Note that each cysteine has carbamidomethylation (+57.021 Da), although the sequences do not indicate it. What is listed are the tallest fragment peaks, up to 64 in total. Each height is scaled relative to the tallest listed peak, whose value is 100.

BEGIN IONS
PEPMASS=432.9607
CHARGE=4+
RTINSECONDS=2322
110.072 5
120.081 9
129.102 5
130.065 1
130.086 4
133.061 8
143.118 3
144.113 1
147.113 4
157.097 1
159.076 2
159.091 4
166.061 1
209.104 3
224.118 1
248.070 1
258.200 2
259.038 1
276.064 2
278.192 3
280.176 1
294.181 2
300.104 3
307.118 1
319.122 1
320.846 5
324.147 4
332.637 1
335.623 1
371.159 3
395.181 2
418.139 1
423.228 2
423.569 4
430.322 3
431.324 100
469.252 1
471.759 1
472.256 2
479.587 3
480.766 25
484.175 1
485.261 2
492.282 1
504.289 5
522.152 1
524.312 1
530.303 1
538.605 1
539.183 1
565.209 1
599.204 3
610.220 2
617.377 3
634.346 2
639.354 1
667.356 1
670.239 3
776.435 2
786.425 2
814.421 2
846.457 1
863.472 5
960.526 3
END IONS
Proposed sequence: DCWHAVPSQRPTFK
Confidence: very likely
Competing matches: -
PTMs: only the fixed ones; Calculated mass: 1727.8202 Da; Precursor mass error: -3.8 ppm; Explained intensity: 37%; Cleavages seen: 11 of 13
Ion assignments: {"y8++": 480.766, "imm. F": 120.081, "imm. H": 110.072, "y1-H2O+": 129.102, "y8+++": 320.846, "y7+": 863.472, "y1+": 147.113, "y1-NH3+": 130.086, "imm. W": 159.091, "b5+": 670.239, "b4+": 599.204, "y8+": 960.526, "b4++": 300.104, "b2+": 276.064, "y8-NH3++": 472.256, "y12+++": 485.261, "y6+": 776.435, "internal WHA": 395.181, "y11++": 634.346, "y2+": 294.181, "internal PSQR": 469.252, "y4+": 492.282, "y9++": 530.303, "y8-H2O++": 471.759, "y13+++": 538.605, "b5++": 335.623, "internal CWH": 484.175, "a2+": 248.070, "internal PSQRPT": 667.356}

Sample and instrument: This one is from Homo sapiens. The protease used was trypsin. Spectra were acquired by HCD fragmentation.